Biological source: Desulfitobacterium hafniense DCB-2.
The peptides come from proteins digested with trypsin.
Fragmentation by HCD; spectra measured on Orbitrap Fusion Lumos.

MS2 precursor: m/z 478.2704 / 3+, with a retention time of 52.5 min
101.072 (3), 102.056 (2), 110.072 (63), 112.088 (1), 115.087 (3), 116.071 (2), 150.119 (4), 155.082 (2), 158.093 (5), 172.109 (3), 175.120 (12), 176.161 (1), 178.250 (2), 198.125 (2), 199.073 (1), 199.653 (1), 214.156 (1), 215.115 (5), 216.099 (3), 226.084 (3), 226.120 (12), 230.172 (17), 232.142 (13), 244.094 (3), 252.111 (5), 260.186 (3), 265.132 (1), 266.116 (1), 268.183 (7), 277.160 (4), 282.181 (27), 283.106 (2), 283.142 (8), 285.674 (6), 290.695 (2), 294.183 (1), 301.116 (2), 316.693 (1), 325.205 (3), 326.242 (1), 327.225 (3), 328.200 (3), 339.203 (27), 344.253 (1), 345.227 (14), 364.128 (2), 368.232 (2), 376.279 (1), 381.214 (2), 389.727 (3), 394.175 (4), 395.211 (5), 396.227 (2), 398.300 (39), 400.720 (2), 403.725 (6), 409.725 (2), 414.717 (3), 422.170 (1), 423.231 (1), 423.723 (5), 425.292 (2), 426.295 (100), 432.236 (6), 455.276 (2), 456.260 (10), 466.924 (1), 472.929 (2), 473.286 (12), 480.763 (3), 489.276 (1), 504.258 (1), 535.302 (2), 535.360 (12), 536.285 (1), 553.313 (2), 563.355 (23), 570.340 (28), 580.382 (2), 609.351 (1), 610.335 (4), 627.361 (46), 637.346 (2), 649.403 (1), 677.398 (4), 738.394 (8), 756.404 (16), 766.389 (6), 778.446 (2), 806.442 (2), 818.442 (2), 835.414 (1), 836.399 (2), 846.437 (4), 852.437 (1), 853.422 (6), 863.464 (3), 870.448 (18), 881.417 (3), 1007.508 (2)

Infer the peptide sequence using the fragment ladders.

For precursor m/z 478.2704 and charge 3+: neutral mass 1431.789 Da.

The y-ion series, read from the C-terminus, with a start of 19.018 (water plus a proton):
y1 175.120: +156.102 = R
y2 232.142: +57.022 = G
y3 345.227: +113.085 = L/I
y4 473.286: +128.059 = Q
y5 570.340: +97.054 = P
y6 627.361: +57.021 = G
y7 756.404: +129.043 = E
y8 870.448: +114.044 = N
y9 1007.508: +137.060 = H
Final y -> MH+: 425.29 = a gap, perhaps P + V, after taking off the terminal +229.16

The b-ion series, read from the N-terminus, with a start of 1.007 (one proton):
b1 327.225: +326.218 = P with the terminal +229.16
b2 426.295: +99.070 = V
b3 563.355: +137.060 = H
b4 677.398: +114.043 = N
b5 806.442: +129.044 = E
b6 863.464: +57.022 = G

The matched peptide is [TMT6plex]-PVHNEGPQIGR, calculated mass 1431.779 Da. Note that the steps do not separate L from I.

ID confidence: secure
Fragment matches:
| m/z | ion |
|---|---|
| 175.12 | y1 |
| 232.14 | y2 |
| 345.23 | y3 |
| 473.29 | y4 |
| 570.34 | y5 |
| 285.67 | y5^2 |
| 627.36 | y6 |
| 756.40 | y7 |
| 870.45 | y8 |
| 1007.51 | y9 |
| 504.26 | y9^2 |
| 327.23 | b1 |
| 426.30 | b2 |
| 563.36 | b3 |
| 282.18 | b3^2 |
| 677.40 | b4 |
| 339.20 | b4^2 |
| 806.44 | b5 |
| 403.73 | b5^2 |
| 863.46 | b6 |
| 432.24 | b6^2 |
| 480.76 | b7^2 |
| 158.09 | y1-17 |
| 215.12 | y2-17 |
| 328.20 | y3-17 |
| 455.28 | y4-18 |
| 456.26 | y4-17 |
| 553.31 | y5-17 |
| 277.16 | y5-17^2 |
| 610.34 | y6-17 |
| 738.39 | y7-18 |
| 852.44 | y8-18 |
| 853.42 | y8-17 |
| 395.21 | b5-17^2 |
| 846.44 | b6-17 |
| 423.23 | b6-18^2 |
| 423.72 | b6-17^2 |
| 398.30 | a2 |
| 535.36 | a3 |
| 649.40 | a4 |
| 778.45 | a5 |
| 155.08 | int GP |
| 198.13 | int PQ-28 |
| 216.10 | int NE-28 |
| 226.08 | int NE-18 |
| 226.12 | int PQ |
| 244.09 | int NE |
| 252.11 | int HN |
| 283.11 | int NEG-18 |
| 283.14 | int GPQ |
| 301.12 | int NEG |
| 396.23 | int GPQI |
| 101.07 | immonium Q |
| 102.06 | immonium E |
| 110.07 | immonium H |
| 112.09 | immonium R-17 |
| 230.17 | intact tag |